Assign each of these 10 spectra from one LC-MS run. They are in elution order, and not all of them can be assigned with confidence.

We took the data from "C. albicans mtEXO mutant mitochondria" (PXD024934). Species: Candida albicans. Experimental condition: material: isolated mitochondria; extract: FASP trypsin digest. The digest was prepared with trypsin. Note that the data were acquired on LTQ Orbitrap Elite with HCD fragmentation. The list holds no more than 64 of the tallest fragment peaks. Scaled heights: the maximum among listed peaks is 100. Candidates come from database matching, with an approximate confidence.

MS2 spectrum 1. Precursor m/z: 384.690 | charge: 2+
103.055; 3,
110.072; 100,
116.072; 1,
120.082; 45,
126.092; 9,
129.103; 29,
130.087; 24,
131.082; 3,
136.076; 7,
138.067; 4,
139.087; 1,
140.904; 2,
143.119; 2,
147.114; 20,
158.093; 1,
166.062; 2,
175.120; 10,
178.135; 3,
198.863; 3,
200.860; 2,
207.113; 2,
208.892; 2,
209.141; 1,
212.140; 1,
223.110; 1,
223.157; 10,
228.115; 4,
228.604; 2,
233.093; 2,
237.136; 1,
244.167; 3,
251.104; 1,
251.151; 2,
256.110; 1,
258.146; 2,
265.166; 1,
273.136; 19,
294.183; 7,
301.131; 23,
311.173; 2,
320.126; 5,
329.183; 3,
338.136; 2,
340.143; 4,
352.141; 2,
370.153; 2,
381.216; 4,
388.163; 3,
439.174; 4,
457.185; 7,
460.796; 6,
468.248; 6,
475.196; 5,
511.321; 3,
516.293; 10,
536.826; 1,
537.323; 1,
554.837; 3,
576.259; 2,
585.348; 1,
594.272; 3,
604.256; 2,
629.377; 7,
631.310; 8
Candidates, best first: none found
Neutral mass: 767.365 Da

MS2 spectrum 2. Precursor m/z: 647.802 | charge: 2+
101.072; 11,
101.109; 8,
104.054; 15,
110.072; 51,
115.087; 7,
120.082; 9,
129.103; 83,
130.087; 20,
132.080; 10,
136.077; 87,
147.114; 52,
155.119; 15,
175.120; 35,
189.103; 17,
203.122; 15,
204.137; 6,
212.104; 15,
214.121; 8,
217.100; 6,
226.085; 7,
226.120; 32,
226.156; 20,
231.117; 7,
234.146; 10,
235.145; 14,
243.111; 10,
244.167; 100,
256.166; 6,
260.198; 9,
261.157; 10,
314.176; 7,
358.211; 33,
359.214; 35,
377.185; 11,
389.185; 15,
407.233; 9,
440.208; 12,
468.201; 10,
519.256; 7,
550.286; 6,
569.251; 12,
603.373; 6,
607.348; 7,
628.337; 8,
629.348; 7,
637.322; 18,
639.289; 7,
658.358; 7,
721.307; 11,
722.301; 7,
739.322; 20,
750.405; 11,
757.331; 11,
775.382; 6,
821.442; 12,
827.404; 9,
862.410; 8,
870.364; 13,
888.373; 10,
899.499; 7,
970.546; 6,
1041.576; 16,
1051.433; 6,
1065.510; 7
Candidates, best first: not identified
Neutral mass: 1293.589 Da

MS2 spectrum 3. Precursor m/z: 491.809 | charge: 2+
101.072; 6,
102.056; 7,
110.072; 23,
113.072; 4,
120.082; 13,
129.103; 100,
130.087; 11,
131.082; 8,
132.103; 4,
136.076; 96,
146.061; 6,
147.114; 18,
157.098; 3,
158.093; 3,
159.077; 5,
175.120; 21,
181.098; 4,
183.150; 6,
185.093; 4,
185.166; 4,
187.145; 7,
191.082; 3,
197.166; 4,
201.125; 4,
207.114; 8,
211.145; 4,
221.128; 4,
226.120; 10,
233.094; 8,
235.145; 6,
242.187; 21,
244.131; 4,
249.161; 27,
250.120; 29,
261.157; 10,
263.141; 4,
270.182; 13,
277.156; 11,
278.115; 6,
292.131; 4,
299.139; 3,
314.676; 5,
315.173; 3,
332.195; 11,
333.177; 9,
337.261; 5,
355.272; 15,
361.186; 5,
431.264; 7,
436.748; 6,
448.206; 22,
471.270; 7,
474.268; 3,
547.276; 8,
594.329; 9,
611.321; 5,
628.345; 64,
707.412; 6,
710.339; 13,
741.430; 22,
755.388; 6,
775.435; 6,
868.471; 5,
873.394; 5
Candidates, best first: unassigned
Neutral mass: 981.603 Da

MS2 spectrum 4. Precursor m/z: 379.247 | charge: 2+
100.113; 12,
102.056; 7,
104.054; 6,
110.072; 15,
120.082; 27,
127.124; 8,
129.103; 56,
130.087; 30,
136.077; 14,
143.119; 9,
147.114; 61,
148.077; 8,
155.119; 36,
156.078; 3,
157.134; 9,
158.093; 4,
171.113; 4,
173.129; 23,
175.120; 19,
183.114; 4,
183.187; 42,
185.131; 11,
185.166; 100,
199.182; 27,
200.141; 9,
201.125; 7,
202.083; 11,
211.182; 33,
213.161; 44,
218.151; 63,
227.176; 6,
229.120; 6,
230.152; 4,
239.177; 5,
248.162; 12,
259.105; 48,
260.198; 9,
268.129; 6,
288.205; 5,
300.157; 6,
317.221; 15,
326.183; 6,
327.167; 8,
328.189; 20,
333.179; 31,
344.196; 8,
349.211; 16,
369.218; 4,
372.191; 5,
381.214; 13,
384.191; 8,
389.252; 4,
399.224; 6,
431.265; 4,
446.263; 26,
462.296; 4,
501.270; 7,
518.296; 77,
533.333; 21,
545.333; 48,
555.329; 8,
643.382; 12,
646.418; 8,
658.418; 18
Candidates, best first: {"VLVLDAK": 0.99}
Mods: none | Theoretical neutral mass: 756.4745 Da | Matched intensity: 44% | Bonds covered: 6 of 6 | Neutral mass: 756.479 Da
Ions assigned: {"y1-H2O": 129.10, "y1-NH3": 130.09, "y1": 147.11, "a2": 185.17, "y2-H2O": 200.14, "y2-NH3": 201.13, "b2": 213.16, "y2": 218.15, "int(LDA)": 300.16, "int(VLD)": 328.19, "y3": 333.18, "int(VLDA)": 399.22, "y4": 446.26, "y5": 545.33, "y6": 658.42}

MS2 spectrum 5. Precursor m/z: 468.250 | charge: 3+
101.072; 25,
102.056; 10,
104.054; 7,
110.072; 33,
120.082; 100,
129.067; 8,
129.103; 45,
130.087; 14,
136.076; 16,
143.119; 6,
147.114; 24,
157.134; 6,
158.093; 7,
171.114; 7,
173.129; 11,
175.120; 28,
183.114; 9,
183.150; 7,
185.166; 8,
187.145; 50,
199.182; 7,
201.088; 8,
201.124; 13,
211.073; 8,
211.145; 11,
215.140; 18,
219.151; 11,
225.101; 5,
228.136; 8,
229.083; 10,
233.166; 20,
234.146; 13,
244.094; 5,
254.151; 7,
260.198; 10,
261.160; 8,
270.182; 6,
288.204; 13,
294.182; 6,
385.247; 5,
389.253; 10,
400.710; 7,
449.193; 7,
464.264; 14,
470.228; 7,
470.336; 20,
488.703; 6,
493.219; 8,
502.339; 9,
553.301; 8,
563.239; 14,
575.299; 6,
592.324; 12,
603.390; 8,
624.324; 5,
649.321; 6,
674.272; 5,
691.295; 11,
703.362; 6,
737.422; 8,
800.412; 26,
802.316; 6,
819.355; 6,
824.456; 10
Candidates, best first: {"TLIGVVQQNC[Carbamidomethyl]NR via the M+1 peak": 0.90}
Mods: carbamidomethylation on C10 | Theoretical neutral mass: 1400.7194 Da | Matched intensity: 22% | Bonds covered: 7 of 11 | Neutral mass: 1401.728 Da (M+1 peak)
Ions assigned: {"immonium Q": 101.07, "y1-NH3": 158.09, "y1": 175.12, "a2": 187.15, "b2": 215.14, "y3++": 225.10, "b4": 385.25, "y3": 449.19, "y4": 563.24, "y5-NH3": 674.27, "y5": 691.30, "y6": 819.36}

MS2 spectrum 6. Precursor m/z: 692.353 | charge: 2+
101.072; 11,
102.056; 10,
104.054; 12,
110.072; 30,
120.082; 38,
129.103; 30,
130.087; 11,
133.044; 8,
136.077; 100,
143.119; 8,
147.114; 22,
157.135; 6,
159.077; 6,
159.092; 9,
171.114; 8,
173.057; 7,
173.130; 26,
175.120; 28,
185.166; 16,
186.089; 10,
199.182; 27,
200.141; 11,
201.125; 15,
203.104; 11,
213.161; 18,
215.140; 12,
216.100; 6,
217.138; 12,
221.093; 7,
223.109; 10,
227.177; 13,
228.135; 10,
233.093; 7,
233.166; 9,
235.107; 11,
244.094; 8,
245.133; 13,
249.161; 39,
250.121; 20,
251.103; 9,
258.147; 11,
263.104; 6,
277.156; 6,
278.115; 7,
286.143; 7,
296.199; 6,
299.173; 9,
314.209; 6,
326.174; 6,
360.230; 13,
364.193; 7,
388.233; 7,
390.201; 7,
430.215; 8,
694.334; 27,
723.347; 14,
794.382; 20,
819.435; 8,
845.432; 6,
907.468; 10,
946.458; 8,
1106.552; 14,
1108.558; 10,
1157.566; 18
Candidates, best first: none found
Neutral mass: 1382.691 Da
A peptide near this m/z would explain some peaks: LISYLAGYDNVR/2 at m/z 692.37, with y1 175.12, b2 227.18, b3 314.21, y3 388.23, y6 723.35, y7 794.38, y8 907.47, y10 1157.57

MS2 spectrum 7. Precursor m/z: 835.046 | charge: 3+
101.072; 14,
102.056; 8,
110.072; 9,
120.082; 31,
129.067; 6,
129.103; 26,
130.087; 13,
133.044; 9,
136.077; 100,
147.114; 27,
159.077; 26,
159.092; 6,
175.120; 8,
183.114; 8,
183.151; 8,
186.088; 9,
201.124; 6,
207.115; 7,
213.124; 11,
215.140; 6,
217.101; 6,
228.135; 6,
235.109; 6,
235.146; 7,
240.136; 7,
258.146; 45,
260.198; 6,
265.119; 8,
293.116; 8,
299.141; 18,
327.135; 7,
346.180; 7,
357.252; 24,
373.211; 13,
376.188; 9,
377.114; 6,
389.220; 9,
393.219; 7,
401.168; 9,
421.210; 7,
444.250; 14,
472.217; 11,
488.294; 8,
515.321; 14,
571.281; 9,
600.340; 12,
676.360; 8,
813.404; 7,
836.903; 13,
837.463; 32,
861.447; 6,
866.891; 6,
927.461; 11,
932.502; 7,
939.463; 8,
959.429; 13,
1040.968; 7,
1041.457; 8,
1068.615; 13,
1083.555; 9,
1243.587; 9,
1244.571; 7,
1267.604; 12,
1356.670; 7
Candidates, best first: not identified
Neutral mass: 2502.116 Da

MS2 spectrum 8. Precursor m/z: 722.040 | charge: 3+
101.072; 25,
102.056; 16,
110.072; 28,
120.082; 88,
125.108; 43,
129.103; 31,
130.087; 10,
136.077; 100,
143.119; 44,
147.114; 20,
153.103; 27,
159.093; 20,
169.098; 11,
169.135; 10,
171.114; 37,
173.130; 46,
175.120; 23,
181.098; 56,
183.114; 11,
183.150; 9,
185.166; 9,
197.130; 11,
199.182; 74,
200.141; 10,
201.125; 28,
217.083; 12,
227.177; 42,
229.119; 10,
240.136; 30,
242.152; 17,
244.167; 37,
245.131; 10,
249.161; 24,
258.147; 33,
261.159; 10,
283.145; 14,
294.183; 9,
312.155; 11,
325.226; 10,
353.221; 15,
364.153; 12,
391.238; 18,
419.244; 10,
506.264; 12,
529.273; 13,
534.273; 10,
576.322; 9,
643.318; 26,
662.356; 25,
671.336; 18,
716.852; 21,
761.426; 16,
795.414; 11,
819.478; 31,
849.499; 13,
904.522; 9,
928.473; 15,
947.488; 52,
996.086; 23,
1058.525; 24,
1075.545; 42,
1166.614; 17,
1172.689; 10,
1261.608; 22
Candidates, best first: none found
Neutral mass: 2163.098 Da

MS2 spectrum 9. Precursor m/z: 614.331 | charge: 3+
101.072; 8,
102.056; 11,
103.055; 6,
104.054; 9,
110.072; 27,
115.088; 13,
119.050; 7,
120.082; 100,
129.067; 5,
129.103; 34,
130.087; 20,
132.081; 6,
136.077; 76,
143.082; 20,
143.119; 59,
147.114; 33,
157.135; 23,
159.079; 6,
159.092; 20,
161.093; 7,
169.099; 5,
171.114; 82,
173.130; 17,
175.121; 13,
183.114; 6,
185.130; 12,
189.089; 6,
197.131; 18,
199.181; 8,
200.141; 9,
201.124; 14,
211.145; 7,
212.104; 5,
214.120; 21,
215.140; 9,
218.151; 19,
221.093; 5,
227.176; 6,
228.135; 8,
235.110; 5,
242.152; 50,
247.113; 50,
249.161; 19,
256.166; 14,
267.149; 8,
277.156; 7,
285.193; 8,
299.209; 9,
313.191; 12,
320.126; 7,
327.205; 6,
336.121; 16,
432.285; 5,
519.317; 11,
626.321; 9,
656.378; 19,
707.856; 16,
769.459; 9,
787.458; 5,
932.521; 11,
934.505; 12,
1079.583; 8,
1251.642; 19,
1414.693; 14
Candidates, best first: no reliable match
Neutral mass: 1839.971 Da
A peptide near this m/z would explain some peaks: VAAAIYGDFYLHSTIAK/3 at m/z 614.00, with y1 147.11, b2 171.11, y2 218.15, b3 242.15, y5 519.32, y7 769.46, y8 932.52, y9 1079.58, y11 1251.64, y12 1414.69

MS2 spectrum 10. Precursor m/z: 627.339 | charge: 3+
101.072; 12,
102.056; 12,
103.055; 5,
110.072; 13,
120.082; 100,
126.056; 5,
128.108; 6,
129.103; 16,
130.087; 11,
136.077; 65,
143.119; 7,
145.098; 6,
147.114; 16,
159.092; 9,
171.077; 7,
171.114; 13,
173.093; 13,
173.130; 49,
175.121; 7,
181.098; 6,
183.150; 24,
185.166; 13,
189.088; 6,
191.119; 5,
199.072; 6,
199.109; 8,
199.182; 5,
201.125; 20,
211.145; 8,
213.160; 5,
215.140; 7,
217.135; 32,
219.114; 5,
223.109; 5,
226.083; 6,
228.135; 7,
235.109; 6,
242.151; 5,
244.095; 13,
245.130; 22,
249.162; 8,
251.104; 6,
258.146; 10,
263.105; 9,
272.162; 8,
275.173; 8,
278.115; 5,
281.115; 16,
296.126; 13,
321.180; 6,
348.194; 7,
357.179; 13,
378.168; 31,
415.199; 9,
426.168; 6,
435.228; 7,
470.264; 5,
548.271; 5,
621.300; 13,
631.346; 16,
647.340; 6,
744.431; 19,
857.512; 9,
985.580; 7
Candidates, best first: unidentified
Neutral mass: 1878.995 Da